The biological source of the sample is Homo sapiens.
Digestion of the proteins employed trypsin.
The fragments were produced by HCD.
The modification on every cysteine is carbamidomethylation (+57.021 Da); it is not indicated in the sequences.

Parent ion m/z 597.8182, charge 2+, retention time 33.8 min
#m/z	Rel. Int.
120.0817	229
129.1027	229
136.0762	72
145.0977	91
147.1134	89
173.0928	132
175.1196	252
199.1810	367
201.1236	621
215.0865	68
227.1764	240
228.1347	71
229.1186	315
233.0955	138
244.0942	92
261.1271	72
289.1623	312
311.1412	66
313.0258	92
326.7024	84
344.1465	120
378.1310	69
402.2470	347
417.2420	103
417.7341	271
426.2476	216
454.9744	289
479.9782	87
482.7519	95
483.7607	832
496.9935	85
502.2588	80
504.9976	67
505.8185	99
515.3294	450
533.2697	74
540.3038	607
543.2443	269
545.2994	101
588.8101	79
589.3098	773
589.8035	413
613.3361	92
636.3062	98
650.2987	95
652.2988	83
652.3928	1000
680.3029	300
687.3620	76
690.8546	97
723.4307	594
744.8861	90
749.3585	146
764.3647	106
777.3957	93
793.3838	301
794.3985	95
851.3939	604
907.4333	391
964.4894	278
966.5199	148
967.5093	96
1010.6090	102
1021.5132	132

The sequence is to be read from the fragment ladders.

Neutral mass 1193.622 Da (precursor m/z 597.8182, 2+).

y series (read from the C-terminus; start 19.018, water plus a proton):
y1 175.1196: +156.1018 = R
y2 289.1623: +114.0427 = N
y3 402.2470: +113.0847 = L/I
y4 515.3294: +113.0824 = L/I
y5 652.3928: +137.0634 = H
y6 723.4307: +71.0379 = A
y8 966.5199: +243.0892 = a gap that could be D + Q, or E + N, or G + W
Difference between MH+ and the last y ion: 228.11 = a gap that could be D + L/I, or E + V, or M + P

b ladder (N-terminus first), start = proton (1.007):
b2 229.1186: +228.1113 = a gap that could be D + L/I, or E + V, or M + P
b3 344.1465: +115.0279 = D
b5 543.2443: +199.0978 = a gap that could be A + Q
b6 680.3029: +137.0586 = H
b7 793.3838: +113.0809 = L/I
Taking water and the last b ion from MH+ leaves 383.23 = residues not identified by this step

b 344.1465 plus y 723.4307 differs from the neutral mass plus two protons by 128.06 = Q

Together the steps give [gap 228.1113]DQAHLLNR, with each open stretch written as its mass. Each L may be isoleucine.

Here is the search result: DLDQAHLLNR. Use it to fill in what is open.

- DL: calculated 228.111, observed 228.1113
The whole peptide comes to 1193.615 Da, against 1193.622 measured.

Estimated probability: 0.99
Peak identities: 175.12 [y1], 199.18 [int(LL-CO)], 201.12 [a2], 227.18 [int(LL)], 228.13 [int(LN)], 229.12 [b2], 244.09 [int(DQ)], 289.16 [y2], 326.70 [y5^2+], 344.15 [b3], 402.25 [y3], 417.73 [y7-NH3^2+], 426.25 [y7^2+], 483.76 [y8^2+], 515.33 [y4], 540.30 [y9^2+], 543.24 [b5], 588.81 [precursor-H2O^2+], 589.31 [precursor-NH3^2+], 652.39 [y5], 680.30 [b6], 723.43 [y6], 793.38 [b7], 966.52 [y8]